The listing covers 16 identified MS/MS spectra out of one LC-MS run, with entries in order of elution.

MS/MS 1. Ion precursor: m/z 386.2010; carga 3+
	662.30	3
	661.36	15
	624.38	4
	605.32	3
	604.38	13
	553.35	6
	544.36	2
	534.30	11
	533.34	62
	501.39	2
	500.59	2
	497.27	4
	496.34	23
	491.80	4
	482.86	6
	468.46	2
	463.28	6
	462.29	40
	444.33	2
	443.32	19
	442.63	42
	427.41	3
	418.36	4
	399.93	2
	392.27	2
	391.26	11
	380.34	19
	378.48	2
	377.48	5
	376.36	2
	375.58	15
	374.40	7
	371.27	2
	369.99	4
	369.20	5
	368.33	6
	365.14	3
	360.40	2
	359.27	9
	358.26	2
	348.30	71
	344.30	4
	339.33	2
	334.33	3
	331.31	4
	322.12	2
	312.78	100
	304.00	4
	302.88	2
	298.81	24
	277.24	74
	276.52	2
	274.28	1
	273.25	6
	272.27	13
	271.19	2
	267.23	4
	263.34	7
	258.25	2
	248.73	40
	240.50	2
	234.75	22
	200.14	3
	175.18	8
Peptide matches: {"(tmt)-EHGAAASER": "near certain"}
Molecular formula: C44[13C]4H78N15[15N]O17 | Theoretical neutral mass: 1155.5835 Da | Explained intensity: 69% | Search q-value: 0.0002 | Protein: RNA-binding protein 27 (RBM27, Q9P2N5) | Position in protein: 434-442 | Taxon: Homo sapiens
Peak assignments: 312.78 (b4^2), 277.24 (b3^2), 348.30 (b5^2), 533.34 (y5), 462.29 (y4), 248.73 (b2^2), 496.34 (b2), 380.34 (precursor-H2O^3), 661.36 (y7), 604.38 (y6), 391.26 (y3), 534.30 (y5 isotope), 359.27 (b1), 175.18 (y1), 463.28 (y4 isotope), 553.35 (b3), 624.38 (b4), 491.80 (b8^2), 497.27 (b2 isotope), 427.41 (b7^2), 605.32 (y6 isotope), 662.30 (y7 isotope), 399.93 (y8^2), 392.27 (y3 isotope), 360.40 (b1 isotope)

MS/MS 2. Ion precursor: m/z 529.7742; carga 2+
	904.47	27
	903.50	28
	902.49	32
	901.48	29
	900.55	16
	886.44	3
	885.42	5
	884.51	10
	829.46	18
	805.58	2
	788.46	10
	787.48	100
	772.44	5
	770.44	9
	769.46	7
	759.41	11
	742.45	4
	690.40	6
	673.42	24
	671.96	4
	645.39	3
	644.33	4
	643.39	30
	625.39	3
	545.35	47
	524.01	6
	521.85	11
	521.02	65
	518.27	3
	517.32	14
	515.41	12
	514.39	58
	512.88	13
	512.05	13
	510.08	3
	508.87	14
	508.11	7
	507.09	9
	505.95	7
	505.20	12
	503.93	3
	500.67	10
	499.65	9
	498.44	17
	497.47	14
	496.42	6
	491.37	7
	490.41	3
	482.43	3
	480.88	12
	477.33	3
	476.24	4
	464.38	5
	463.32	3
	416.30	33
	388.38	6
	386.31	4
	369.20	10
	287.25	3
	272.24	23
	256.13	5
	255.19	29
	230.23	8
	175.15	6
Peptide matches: {"(tmt)-GEEQNPR": "near certain"}
Molecular formula: C40[13C]4H72N13[15N]O16 | Theoretical neutral mass: 1057.5355 Da | Explained intensity: 58% | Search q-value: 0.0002 | Protein: Transmembrane protein 51 (TMEM51, Q9NW97) | Position in protein: 147-153 | Taxon: Homo sapiens
Peak assignments: 787.48 (b5), 521.02 (precursor-H2O^2), 514.39 (y4), 545.35 (b3), 416.30 (b2), 643.39 (y5), 255.19 (y2-NH3), 673.42 (b4), 272.24 (y2), 517.32 (a3), 515.41 (y4 isotope), 759.41 (a5), 884.51 (b6), 788.46 (b5 isotope), 369.20 (y3-NH3), 770.44 (b5-NH3), 769.46 (b5-H2O), 388.38 (a2), 175.15 (y1), 772.44 (y6), 885.42 (b6 isotope), 386.31 (y3), 644.33 (y5 isotope), 287.25 (b1), 625.39 (y5-H2O)

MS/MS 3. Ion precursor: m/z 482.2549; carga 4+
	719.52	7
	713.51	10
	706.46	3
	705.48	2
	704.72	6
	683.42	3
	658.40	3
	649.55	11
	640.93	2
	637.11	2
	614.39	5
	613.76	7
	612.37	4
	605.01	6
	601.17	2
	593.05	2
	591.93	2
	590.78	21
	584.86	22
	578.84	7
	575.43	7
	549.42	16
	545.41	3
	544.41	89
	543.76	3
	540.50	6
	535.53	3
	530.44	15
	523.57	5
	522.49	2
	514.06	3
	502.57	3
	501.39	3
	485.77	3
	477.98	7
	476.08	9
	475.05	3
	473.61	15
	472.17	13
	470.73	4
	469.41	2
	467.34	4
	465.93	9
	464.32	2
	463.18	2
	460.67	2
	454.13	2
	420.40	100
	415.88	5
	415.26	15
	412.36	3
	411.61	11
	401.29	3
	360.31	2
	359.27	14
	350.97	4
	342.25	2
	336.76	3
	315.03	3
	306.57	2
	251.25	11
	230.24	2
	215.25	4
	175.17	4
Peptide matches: {"(tmt)-RDQAEEEPNRIPSR": "near certain"}
Molecular formula: C76[13C]4H133N26[15N]O28 | Theoretical neutral mass: 1924.9918 Da | Explained intensity: 58% | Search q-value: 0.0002 | Protein: Mediator of DNA damage checkpoint protein 1 (MDC1, Q14676) | Position in protein: 1866-1879 | Taxon: Homo sapiens
Peak assignments: 420.40 (y7^2), 544.41 (b7^2), 584.86 (b13^3), 549.42 (y9^2), 415.26 (b5^2), 359.27 (y3), 472.17 (y4), 649.55 (y11^2), 251.25 (b2^2), 713.51 (y12^2), 476.08 (y12^3 or y8-H2O^2), 175.17 (y1), 501.39 (b2), 360.31 (y3 isotope)

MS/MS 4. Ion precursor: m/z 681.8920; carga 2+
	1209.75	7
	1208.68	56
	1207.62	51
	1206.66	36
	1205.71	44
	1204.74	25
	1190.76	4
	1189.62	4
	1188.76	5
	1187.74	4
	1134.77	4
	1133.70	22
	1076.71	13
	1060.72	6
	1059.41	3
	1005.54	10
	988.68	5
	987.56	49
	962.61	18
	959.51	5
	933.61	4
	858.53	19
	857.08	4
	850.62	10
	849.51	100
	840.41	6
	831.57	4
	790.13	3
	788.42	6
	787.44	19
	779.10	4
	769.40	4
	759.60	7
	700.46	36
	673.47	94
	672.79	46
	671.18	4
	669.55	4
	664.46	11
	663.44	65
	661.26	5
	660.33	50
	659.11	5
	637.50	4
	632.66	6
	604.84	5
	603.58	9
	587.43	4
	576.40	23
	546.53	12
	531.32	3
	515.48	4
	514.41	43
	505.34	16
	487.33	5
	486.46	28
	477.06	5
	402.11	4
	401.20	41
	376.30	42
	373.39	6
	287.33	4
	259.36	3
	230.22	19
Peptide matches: {"(tmt)-GNIWSAEK(tmt)": "near certain"}
Molecular formula: C56[13C]8H101N13[15N]2O17 | Theoretical neutral mass: 1361.7709 Da | Explained intensity: 54% | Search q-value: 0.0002 | Protein: Anillin (ANLN, Q9NQW6) | Position in protein: 445-452 | Taxon: Homo sapiens
Peak assignments: 849.51 (y5), 663.44 (y4), 987.56 (b7), 672.79 (precursor-H2O^2), 514.41 (b3), 376.30 (y1), 401.20 (b2), 700.46 (b4), 486.46 (a3), 576.40 (y3), 858.53 (b6), 787.44 (b5), 962.61 (y6), 505.34 (y2), 1076.71 (y7), 664.46 (y4 isotope), 850.62 (y5 isotope), 788.42 (b5 isotope), 840.41 (b6-H2O), 373.39 (a2), 988.68 (b7 isotope), 287.33 (b1), 769.40 (b5-H2O), 515.48 (b3 isotope), 402.11 (b2 isotope), 831.57 (y5-H2O), 259.36 (a1)

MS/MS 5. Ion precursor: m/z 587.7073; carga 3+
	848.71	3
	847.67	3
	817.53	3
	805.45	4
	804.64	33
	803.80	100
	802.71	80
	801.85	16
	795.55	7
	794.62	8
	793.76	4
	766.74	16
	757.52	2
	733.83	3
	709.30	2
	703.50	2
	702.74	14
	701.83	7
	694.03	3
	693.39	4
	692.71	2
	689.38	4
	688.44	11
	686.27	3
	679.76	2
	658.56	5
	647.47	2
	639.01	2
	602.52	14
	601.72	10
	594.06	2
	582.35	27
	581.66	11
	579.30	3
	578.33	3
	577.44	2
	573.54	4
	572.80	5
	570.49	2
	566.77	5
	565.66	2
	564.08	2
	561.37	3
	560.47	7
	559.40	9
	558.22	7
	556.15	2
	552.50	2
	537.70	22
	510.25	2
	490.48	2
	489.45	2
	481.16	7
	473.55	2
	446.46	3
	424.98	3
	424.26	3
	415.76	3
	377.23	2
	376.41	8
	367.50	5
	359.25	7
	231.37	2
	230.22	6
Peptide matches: {"(tmt)-TVEENILK(tmt)K(tmt)": "very likely"}
Molecular formula: C71[13C]12H144N15[15N]3O22 | Theoretical neutral mass: 1760.1016 Da | Explained intensity: 25% | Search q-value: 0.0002 | Protein: Helicase SRCAP (SRCAP, Q6ZRS2) | Position in protein: 2171-2179 | Taxon: Homo sapiens
Peak assignments: 802.71 (b5), 537.70 (y5^2), 688.44 (b4), 559.40 (b3), 376.41 (y1), 689.38 (b4 isotope), 377.23 (y1 isotope)

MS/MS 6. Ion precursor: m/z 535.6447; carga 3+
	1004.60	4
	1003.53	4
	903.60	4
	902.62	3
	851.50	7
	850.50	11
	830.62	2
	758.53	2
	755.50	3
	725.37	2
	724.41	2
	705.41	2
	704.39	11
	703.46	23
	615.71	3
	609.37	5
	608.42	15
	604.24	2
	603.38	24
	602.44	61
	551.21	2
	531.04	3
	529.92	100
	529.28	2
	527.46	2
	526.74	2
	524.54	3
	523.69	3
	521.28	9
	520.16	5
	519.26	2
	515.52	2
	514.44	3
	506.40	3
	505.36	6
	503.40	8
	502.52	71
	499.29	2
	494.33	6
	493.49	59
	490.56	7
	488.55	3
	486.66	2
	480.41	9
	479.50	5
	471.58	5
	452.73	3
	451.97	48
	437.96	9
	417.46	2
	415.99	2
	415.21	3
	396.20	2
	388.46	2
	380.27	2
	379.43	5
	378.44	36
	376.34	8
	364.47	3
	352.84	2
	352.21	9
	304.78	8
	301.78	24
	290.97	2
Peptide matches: {"(tmt)-LQHFFTPEK(tmt)": "near certain"}
Molecular formula: C71[13C]8H119N15[15N]2O18 | Theoretical neutral mass: 1603.9128 Da | Explained intensity: 79% | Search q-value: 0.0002 | Protein: Rho guanine nucleotide exchange factor 10 (ARHGEF10, O15013) | Position in protein: 1014-1022 | Taxon: Homo sapiens
Peak assignments: 529.92 (precursor-H2O^3), 502.52 (b6^2), 602.44 (y3), 493.49 (b6-H2O^2), 451.97 (b5^2), 378.44 (b4^2), 301.78 (y3^2), 603.38 (y3 isotope), 703.46 (y4), 608.42 (b3), 850.50 (y5), 704.39 (y4 isotope), 352.21 (y4^2), 304.78 (b3^2), 376.34 (y1), 851.50 (y5 isotope), 505.36 (y2), 609.37 (b3 isotope), 1003.53 (b6), 755.50 (b4), 506.40 (y2 isotope), 902.62 (b5)

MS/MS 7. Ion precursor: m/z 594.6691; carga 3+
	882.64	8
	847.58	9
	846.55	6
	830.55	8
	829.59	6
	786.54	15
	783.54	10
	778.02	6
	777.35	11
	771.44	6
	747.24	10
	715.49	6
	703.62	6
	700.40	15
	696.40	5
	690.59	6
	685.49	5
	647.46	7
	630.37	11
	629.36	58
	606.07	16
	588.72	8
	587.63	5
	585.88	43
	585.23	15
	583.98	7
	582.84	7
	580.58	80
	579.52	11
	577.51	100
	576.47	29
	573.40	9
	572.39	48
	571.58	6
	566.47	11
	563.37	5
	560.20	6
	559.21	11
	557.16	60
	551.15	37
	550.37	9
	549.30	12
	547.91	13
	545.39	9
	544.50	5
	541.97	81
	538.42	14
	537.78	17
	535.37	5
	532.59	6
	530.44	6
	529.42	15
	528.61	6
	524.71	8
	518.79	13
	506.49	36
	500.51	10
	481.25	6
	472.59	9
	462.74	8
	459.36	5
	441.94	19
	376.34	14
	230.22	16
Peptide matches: {"(tmt)-IVDLLVEAAGPGQDR": "near certain"}
Molecular formula: C75[13C]4H133N20[15N]O25 | Theoretical neutral mass: 1780.9886 Da | Explained intensity: 48% | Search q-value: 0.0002 | Protein: Cytosolic endo-beta-N-acetylglucosaminidase (ENGASE, Q8NFI3) | Position in protein: 697-711 | Taxon: Homo sapiens
Peak assignments: 577.51 (b9^2), 541.97 (b8^2), 557.16 (y11^2), 629.36 (y6), 572.39 (y5), 506.49 (b7^2), 441.94 (y9-H2O^2 or b6^2), 606.07 (b10^2), 700.40 (y7), 529.42 (a3), 630.37 (y6 isotope), 747.24 (b13^2), 783.54 (b5), 500.51 (y10^2), 573.40 (y5 isotope), 882.64 (b6), 771.44 (y8)

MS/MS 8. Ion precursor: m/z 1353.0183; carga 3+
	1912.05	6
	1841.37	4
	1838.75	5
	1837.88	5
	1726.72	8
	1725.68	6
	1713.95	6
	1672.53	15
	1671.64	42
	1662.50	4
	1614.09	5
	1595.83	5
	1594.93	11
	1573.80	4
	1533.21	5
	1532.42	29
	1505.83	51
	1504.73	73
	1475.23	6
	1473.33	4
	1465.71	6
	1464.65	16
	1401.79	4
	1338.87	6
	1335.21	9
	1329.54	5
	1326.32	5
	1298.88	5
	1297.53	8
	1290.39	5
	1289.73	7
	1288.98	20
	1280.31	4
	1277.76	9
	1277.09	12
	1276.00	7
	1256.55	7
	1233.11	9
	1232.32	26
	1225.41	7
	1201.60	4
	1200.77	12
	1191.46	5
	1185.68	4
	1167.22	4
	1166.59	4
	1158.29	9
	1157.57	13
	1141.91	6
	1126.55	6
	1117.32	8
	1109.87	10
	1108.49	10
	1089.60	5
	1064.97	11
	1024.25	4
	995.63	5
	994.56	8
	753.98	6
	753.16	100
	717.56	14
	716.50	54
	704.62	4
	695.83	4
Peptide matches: {"(tmt)-YC(cam)VRPNSGIIDPGSTVTVSVMLQPFDYDPNEK(tmt)": "very likely"}
Molecular formula: C174[13C]8H284N42[15N]2O56S2 | Theoretical neutral mass: 4056.0378 Da | Explained intensity: 68% | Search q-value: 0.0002 | Protein: Vesicle-associated membrane protein-associated protein A (VAPA, Q9P0L0) | Position in protein: 59-90 | Taxon: Homo sapiens
Peak assignments: 753.16 (b11^2), 1504.73 (b11), 716.50 (y4), 1505.83 (b11 isotope), 1671.64 (b28^2), 1532.42 (b26^2), 1232.32 (b21^2), 1288.98 (b22^2), 1464.65 (y10-NH3), 717.56 (y4 isotope), 1157.57 (b20-H2O^2), 1277.09 (y21^2), 1594.93 (y11), 1109.87 (y7), 994.56 (y6), 1117.32 (b19^2), 1256.55 (y8), 1465.71 (y10-NH3 isotope), 1912.05 (y14), 1614.09 (b27^2), 995.63 (y6 isotope), 1595.83 (y11 isotope), 1089.60 (b7-NH3), 1024.25 (b17^2)

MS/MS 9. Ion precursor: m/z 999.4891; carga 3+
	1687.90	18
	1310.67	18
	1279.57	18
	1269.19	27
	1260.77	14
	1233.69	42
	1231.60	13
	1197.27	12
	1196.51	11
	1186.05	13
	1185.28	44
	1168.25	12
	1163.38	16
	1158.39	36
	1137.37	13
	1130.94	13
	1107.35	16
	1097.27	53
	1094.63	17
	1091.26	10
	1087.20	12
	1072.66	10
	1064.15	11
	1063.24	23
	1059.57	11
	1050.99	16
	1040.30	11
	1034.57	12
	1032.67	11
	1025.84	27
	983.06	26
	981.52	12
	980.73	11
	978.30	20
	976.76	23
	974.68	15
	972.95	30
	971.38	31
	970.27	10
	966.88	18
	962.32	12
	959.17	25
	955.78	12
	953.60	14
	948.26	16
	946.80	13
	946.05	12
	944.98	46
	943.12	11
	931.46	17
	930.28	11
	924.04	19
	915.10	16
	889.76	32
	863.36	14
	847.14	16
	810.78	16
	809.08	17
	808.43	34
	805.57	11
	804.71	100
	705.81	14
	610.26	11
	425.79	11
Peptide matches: {"(tmt)-YIMSNSGDYEILYWDIPNGC(cam)K(tmt)": "very likely"}
Molecular formula: C130[13C]8H204N28[15N]2O40S2 | Theoretical neutral mass: 2995.4502 Da | Explained intensity: 22% | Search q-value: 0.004 | Protein: Echinoderm microtubule-associated protein-like 4 (EML4, Q9HC35) | Position in protein: 735-755 | Taxon: Homo sapiens
Peak assignments: 804.71 (y11^2), 1097.27 (b16^2), 808.43 (b12^2), 889.76 (b13^2), 983.06 (b14^2), 1260.77 (b9), 1137.37 (y17^2), 1032.67 (y7)

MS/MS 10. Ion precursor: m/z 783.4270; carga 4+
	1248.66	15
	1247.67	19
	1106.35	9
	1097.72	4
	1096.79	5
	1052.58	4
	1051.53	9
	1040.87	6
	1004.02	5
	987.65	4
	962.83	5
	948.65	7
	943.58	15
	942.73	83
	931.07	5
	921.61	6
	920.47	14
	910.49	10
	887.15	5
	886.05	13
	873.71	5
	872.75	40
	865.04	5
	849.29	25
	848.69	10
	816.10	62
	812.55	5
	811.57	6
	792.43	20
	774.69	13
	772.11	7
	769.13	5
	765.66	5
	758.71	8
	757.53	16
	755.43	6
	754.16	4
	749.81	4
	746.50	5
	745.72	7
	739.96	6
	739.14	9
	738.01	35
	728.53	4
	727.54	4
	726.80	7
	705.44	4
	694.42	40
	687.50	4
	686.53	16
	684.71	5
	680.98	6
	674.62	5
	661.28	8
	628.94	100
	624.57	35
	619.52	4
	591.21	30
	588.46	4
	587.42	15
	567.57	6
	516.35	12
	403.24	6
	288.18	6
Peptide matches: {"(tmt)-AFQAHK(tmt)EENWALPVMYAVALDLR": "near certain"}
Molecular formula: C139[13C]8H226N34[15N]2O37S | Theoretical neutral mass: 3129.6839 Da | Explained intensity: 73% | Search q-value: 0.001 | Protein: PCI domain-containing protein 2 (PCID2, Q5JVF3) | Position in protein: 94-116 | Taxon: Homo sapiens
Peak assignments: 628.94 (b12^3), 942.73 (b12^2), 816.10 (b17^3), 694.42 (b14^3), 872.75 (b19^3), 624.57 (y11^2), 738.01 (b15^3), 591.21 (b11^3), 792.43 (b16^3), 1247.67 (y11), 686.53 (y6), 757.53 (y7), 587.42 (y5), 1248.66 (y11 isotope), 920.47 (y8), 886.05 (b11^2), 516.35 (y4), 910.49 (b20^3), 1106.35 (b15^2), 1051.53 (y9), 758.71 (y7 isotope), 288.18 (y2), 921.61 (y8 isotope), 403.24 (y3), 680.98 (y12^2), 931.07 (y16^2), 1052.58 (y9 isotope), 687.50 (y6 isotope), 588.46 (y5 isotope)

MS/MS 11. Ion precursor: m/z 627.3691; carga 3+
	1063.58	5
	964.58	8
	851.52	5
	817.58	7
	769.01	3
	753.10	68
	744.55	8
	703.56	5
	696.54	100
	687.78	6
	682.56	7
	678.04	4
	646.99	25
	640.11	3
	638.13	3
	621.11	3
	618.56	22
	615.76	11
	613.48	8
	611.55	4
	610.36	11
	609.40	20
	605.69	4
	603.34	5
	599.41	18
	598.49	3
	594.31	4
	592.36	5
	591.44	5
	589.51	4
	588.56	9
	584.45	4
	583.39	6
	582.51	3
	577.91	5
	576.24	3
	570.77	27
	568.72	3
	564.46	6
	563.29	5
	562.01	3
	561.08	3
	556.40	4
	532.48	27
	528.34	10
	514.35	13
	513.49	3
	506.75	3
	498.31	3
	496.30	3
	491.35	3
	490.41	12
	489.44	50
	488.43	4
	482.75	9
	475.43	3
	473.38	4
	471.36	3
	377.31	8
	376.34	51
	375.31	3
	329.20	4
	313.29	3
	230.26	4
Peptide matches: {"(tmt)-EIMTFLVNDVLK(tmt)": "near certain"}
Molecular formula: C81[13C]8H148N16[15N]2O23S | Theoretical neutral mass: 1879.0895 Da | Explained intensity: 57% | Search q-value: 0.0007 | Protein: Abnormal spindle-like microcephaly-associated protein (ASPM, Q8IZT6) | Position in protein: 120-131 | Taxon: Homo sapiens
Peak assignments: 696.54 (b10^2), 753.10 (b11^2), 376.34 (y1), 489.44 (y2), 532.48 (b7^2), 646.99 (b9^2), 490.41 (y2 isotope), 482.75 (b6^2), 588.56 (y3), 964.58 (b6), 377.31 (y1 isotope), 817.58 (y5), 703.56 (y4), 851.52 (b5), 1063.58 (b7), 603.34 (b3)

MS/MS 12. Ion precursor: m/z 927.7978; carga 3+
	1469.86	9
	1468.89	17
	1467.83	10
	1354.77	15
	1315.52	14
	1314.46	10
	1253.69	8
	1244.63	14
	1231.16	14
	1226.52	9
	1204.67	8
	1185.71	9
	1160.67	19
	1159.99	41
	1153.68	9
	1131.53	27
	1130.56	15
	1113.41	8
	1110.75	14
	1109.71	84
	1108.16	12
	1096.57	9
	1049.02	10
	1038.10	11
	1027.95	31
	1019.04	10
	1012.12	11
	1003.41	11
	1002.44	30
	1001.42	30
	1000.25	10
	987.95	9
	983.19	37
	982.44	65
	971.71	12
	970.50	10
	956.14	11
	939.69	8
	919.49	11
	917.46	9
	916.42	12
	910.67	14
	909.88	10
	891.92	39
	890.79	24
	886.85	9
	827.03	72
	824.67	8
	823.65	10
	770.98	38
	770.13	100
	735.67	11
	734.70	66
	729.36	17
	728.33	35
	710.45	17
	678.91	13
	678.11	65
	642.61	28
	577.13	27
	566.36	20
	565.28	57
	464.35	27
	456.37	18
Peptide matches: {"(tmt)-IIPDQDQLMAIALEC(cam)IYTC(cam)ER": "very likely"}
Molecular formula: C117[13C]4H198N29[15N]O38S3 | Theoretical neutral mass: 2780.3750 Da | Explained intensity: 39% | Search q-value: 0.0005 | Protein: NBAS subunit of NRZ tethering complex (NBAS, A2RRP1) | Position in protein: 984-1004 | Taxon: Homo sapiens
Peak assignments: 770.13 (b12^2), 734.70 (b11^2), 678.11 (b10^2), 565.28 (y4), 1159.99 (b18^2), 728.33 (y5), 1027.95 (b16^2), 1001.42 (y7), 464.35 (y3), 566.36 (y4 isotope), 456.37 (b2), 729.36 (y5 isotope), 1130.56 (y8), 1354.77 (b10), 1467.83 (b11), 1226.52 (y9-NH3)

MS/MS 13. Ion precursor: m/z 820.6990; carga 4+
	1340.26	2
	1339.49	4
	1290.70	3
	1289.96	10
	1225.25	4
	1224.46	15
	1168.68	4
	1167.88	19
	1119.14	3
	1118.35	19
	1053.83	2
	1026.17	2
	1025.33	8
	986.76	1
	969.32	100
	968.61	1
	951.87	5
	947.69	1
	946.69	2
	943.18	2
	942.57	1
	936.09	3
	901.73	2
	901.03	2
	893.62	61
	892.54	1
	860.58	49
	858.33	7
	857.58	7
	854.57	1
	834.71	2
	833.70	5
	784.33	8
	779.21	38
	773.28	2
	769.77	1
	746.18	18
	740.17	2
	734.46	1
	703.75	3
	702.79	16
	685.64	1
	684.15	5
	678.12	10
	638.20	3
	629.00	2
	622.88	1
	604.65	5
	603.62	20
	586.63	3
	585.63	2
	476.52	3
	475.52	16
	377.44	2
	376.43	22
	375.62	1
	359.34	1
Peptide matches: {"(tmt)-TTEQDLK(tmt)EYFSTFGEVLMVQVK(tmt)": "near certain"}
Molecular formula: C141[13C]12H242N29[15N]3O44S | Theoretical neutral mass: 3278.7717 Da | Explained intensity: 35% | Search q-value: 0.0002 | Protein: TAR DNA-binding protein 43 (TARDBP, Q13148) | Position in protein: 115-136 | Taxon: Homo sapiens
Peak assignments: 376.43 (y1), 603.62 (y3), 1167.88 (b16^2), 1118.35 (b15^2), 475.52 (y2), 702.79 (b8^2 or y4), 1224.46 (b17^2), 1289.96 (b18^2), 784.33 (y12^2 or b9^2), 1025.33 (b13^2), 833.70 (y5), 951.87 (b12^2), 604.65 (y3 isotope), 1339.49 (b19^2), 638.20 (b7^2), 476.52 (y2 isotope), 586.63 (y3-NH3), 377.44 (y1 isotope), 946.69 (y6), 834.71 (y5 isotope), 947.69 (y6 isotope)

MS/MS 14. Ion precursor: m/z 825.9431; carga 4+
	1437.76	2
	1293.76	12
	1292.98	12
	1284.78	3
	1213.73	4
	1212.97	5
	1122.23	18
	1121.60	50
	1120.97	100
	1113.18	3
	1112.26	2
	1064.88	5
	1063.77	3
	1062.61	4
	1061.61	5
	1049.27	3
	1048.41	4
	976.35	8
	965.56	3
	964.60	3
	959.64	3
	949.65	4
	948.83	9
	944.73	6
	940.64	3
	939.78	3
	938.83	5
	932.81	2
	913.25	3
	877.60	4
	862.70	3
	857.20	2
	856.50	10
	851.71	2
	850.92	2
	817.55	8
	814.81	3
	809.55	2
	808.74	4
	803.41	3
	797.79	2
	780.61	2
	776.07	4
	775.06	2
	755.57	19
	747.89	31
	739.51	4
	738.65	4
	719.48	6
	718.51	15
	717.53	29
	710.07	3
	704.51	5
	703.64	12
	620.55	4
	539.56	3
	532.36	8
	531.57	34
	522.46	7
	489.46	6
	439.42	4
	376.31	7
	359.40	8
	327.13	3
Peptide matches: {"(tmt)-VDFFILLDNVAAEQAHNLPSC(cam)PMLK(tmt)": "near certain"}
Molecular formula: C144[13C]8H240N34[15N]2O41S2 | Theoretical neutral mass: 3299.7452 Da | Explained intensity: 44% | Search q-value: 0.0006 | Protein: Lysophosphatidic acid phosphatase type 6 (ACP6, Q9NPH0) | Position in protein: 247-271 | Taxon: Homo sapiens
Peak assignments: 1120.97 (b18^2), 531.57 (y7^2), 717.53 (y4), 718.51 (y4 isotope), 1292.98 (b21^2), 703.64 (b10^2), 948.83 (y15^2), 376.31 (y1), 489.46 (y2), 1061.61 (y7), 620.55 (y3), 738.65 (b4), 1062.61 (y7 isotope), 913.25 (y14^2)

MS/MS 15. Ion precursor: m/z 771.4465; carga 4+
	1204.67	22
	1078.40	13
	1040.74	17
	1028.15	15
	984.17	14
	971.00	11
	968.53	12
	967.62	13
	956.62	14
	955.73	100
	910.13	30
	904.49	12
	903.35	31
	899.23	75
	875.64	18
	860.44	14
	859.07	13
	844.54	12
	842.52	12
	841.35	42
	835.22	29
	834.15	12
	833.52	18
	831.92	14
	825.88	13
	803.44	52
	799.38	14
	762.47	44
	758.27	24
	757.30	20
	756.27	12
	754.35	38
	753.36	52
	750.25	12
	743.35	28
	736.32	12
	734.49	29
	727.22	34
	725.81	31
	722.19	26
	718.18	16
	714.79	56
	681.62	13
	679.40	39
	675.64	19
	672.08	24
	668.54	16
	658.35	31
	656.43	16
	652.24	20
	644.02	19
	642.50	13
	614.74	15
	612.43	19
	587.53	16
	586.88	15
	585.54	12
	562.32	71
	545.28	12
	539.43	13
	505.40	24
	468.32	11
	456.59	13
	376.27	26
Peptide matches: {"(tmt)-LLLSALAQEDLASEILGLQEAIGEK(tmt)": "very likely"}
Molecular formula: C132[13C]8H238N30[15N]2O44 | Theoretical neutral mass: 3081.7579 Da | Explained intensity: 30% | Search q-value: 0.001 | Protein: Retinoic acid-induced protein 1 (RAI1, Q7Z5J4) | Position in protein: 597-621 | Taxon: Homo sapiens
Peak assignments: 955.73 (b16^2), 899.23 (b15^2), 562.32 (y3), 734.49 (b12^2), 376.27 (y1), 505.40 (y2), 1204.67 (b21^2), 644.02 (y10^2), 875.64 (y6), 1040.74 (b18^2), 656.43 (b4), 587.53 (y9^2), 984.17 (b17^2), 545.28 (y3-NH3)

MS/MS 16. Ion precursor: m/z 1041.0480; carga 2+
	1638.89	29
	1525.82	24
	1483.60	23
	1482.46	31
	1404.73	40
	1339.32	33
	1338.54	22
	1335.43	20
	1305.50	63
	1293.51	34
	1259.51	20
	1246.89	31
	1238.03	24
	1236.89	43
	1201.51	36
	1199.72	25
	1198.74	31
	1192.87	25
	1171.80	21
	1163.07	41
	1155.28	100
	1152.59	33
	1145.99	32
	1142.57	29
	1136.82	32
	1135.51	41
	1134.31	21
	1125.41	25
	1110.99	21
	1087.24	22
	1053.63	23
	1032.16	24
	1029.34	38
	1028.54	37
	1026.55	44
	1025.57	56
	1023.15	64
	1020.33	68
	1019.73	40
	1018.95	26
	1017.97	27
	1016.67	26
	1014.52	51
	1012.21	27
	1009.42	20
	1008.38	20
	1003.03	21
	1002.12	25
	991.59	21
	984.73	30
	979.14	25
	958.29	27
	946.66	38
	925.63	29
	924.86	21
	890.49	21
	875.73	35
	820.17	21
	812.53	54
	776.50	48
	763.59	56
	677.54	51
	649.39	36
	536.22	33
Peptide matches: {"(ac)-ADFGISAGQFVAVVWDK(tmt)": "very likely"}
Molecular formula: C95[13C]4H146N21[15N]O27 | Theoretical neutral mass: 2080.0832 Da | Explained intensity: 18% | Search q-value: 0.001 | Protein: Anamorsin (CIAPIN1, Q6FI81) | Position in protein: 2-18 | Taxon: Homo sapiens
Peak assignments: 1305.50 (b13), 677.54 (y3), 776.50 (y4), 1135.51 (b11), 1404.73 (b14), 946.66 (y6), 875.73 (y5), 984.73 (y16^2), 1192.87 (y8), 1032.16 (precursor-H2O^2)

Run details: Sampled organism(s): Homo sapiens. Proteolysis: trypsin. Fragment spectra were generated by CID and measured on Orbitrap Fusion Lumos. The fragment scans are low resolution (about ±0.5 m/z).